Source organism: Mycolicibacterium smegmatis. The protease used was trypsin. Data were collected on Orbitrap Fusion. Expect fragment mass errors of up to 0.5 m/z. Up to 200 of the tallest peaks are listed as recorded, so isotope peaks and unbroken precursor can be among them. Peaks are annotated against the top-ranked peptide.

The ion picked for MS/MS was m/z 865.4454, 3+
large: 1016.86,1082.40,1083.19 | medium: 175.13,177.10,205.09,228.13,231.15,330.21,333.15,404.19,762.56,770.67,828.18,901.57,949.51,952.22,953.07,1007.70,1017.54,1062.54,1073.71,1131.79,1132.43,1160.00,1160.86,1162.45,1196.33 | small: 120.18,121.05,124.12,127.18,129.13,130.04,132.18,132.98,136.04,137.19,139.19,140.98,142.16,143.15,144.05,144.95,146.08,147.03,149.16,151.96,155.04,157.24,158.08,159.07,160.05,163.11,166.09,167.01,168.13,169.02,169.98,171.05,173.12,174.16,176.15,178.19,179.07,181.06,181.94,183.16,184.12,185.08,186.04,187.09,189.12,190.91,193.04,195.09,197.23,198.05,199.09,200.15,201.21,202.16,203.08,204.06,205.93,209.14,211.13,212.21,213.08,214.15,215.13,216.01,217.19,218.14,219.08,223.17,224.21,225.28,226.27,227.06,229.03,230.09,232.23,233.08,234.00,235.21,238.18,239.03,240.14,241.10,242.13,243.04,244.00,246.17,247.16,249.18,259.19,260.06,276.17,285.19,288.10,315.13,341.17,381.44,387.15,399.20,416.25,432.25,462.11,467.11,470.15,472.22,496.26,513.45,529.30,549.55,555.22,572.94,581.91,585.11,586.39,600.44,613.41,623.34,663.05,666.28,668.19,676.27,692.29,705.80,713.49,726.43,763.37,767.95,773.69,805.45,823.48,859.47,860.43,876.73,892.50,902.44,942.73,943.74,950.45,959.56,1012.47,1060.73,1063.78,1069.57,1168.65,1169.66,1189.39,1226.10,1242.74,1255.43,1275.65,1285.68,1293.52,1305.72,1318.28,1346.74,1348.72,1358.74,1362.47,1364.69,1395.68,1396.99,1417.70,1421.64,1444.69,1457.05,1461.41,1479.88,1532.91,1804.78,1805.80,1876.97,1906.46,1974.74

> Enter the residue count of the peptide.
It has 25 residues.

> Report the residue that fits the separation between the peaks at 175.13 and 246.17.
The gap amounts to 71.04; the matching residue is alanine (A) at residue mass 71.04.

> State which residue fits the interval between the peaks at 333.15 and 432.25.
The gap comes to 99.10. The residue that fits is valine (V), residue mass 99.07.

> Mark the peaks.
175.13: y1, 246.17: y2, 416.25: y4, 586.39: y6, 1168.65: y12, 663.05: y13++, 713.49: y14++, 770.67: y15++, 828.18: y16++, 901.57: y17++, 952.22: y18++, 1016.86: y19++, 1082.40: y20++, 1131.79: y21++, 1160.00: y22++, 205.09: b2, 276.17: b3, 333.15: b4, 432.25: b5, 692.29: b7, 762.56: b14++, 228.13: y2-H2O, 399.20: y4-NH3, 1007.70: y19-H2O++, 187.09: b2-H2O, 315.13: b4-H2O, 177.10: a2, 404.19: a5, 120.18: Imm-F, 1169.66: y12 isotope

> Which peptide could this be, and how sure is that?
GFAGVMETFDNTRPIVAAMAVGIAR, 99%